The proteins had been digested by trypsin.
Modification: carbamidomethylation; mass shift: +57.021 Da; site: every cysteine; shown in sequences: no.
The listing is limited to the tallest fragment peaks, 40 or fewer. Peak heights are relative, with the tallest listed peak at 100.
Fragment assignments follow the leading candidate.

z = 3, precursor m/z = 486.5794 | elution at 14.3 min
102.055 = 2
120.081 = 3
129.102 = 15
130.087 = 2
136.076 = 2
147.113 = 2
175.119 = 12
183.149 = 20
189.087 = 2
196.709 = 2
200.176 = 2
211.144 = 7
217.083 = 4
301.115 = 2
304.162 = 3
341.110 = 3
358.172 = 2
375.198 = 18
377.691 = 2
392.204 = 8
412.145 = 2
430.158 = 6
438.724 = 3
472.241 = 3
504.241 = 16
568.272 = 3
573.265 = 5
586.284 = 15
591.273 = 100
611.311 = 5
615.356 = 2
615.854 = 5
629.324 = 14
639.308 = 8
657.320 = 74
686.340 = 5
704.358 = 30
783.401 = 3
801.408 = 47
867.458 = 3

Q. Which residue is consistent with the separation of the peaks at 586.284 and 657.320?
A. Gap 71.036: alanine (A), residue mass 71.037.

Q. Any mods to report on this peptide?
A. Yes, namely deamidation on N4.

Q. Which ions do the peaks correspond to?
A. 175.119 y1 +R, 304.162 y2 +E, 375.198 y3 +A, 504.241 y4 +E, 591.273 y5 +S, 704.358 y6 +L, 801.408 y7 +P, 472.241 b4, 586.284 b6 +GG, 657.320 b7 +A, 377.691 b8++ +P, 867.458 b9 +L, 358.172 y3-NH3, 573.265 y5-H2O, 686.340 y6-H2O, 783.401 y7-H2O, 392.204 y7-H2O++, 211.144 b2-NH3, 568.272 b6-H2O, 639.308 b7-H2O, 200.176 a2, 629.324 a7, 189.087 int. SE-CO, 217.083 int. SE, 301.115 int. N[+0.9840]GGA, 102.055 immonium E

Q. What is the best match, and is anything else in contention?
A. KVEN[+0.9840]GGAPLSEAER (prob. 0.95)

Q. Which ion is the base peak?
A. The signal at m/z 591.273 is annotated y5: the last 5 residues (SEAER), charge 1+.

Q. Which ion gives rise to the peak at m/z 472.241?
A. It is b4 at m/z 472.241: the first 4 residues (KVEN), charge 1+.